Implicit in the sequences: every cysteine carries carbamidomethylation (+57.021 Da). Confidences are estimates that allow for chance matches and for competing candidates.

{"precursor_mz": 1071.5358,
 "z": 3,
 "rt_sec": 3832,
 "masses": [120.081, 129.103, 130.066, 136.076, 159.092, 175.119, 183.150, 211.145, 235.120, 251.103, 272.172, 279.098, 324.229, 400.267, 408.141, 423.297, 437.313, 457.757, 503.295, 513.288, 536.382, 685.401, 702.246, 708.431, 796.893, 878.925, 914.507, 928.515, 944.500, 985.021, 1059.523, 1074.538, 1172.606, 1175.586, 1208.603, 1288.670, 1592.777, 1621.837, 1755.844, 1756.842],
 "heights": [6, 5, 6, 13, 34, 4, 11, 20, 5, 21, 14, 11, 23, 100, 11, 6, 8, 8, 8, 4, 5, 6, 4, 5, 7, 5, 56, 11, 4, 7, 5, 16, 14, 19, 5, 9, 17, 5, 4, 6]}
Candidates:
* IPIIVGDYGPM(ox)WVYPTSTFDCVVADPRK, probability 0.90
Calculated monoisotopic mass: 3211.5722 Da
Share of listed intensity explained: 65%
Bond coverage: 13 of 27
Protein match: Sorting nexin-9 (SNX9, Q9Y5X1)
Position in protein: 232-259
Observed mass: 3211.586 Da
Stretches of unproven order: I1-P2, G6-D7, Y8-G9, P10-M11, W12-V13, P15-F19, C21-V22, V23-D25, P26-K28
Explained peaks: 400.267 = y3 +PRK | 685.401 = y6 +VAD | 944.500 = y8 +CV | 1059.523 = y9 +D | 1592.777 = y14 | 796.893 = y14^2 | 1755.844 = y15 +Y | 211.145 = b2 +IP | 324.229 = b3 +I | 437.313 = b4 +I | 536.382 = b5 +V | 708.431 = b7 +GD | 928.515 = b9 +YG | 1172.606 = b11 +PM(ox) | 129.103 = y1-H2O | 183.150 = a2 | 251.103 = internal-DY-CO | 279.098 = internal-DY | 423.297 = internal-PIIV | 120.081 = F immonium | 136.076 = Y immonium | 159.092 = W immonium | 1756.842 = y15 M+1

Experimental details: The sample comes from Homo sapiens. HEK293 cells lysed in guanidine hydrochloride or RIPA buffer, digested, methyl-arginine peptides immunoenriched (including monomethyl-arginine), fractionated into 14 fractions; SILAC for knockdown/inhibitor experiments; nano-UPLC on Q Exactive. Proteolysis: trypsin. Peptides were fragmented with HCD.